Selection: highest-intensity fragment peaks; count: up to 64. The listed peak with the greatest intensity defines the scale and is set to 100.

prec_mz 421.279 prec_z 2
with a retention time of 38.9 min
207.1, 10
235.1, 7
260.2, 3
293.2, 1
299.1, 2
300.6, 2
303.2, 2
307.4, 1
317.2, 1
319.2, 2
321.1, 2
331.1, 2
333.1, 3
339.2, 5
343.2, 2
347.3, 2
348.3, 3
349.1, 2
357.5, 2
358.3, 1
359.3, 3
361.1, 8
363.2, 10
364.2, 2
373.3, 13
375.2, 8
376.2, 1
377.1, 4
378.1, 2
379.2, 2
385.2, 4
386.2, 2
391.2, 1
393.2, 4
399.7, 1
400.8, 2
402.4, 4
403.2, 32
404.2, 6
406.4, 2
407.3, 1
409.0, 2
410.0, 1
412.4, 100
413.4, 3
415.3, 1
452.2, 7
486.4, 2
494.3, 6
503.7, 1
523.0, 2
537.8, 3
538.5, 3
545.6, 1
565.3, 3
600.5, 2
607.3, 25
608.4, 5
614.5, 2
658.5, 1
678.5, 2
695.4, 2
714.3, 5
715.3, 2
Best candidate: QLNIILK
Probability: 90%
Modifications: none
Chemical formula: C39H72N10O10
Calculated mass: 840.5433 Da
Bonds covered: 3 of 6
Measured neutral mass: 840.543 Da
Peak annotations: 260.2 is y2; 373.3 is y3; 600.5 is y5; 339.2 is b3-NH3; 452.2 is b4-NH3; 565.3 is b5-NH3; 678.5 is b6-NH3; 412.4 is precursor-H2O²⁺

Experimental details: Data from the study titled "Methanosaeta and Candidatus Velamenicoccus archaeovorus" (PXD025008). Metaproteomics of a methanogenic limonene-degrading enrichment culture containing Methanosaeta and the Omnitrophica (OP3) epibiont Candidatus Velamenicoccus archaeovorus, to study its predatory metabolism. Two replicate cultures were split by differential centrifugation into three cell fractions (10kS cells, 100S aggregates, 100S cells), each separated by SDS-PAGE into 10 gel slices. The sample: run type: fraction series; organism: Methanosaeta and Candidatus Velamenicoccus archaeovorus (enrichment culture); material: cells; medium: methanogenic medium with limonene as carbon source; fraction: gel slice 02. The protein sample was treated with trypsin for digestion. The mass spectrometer used was LTQ Orbitrap Velos, with CID as the fragmentation method. Fragment m/z values are accurate only to about 0.5.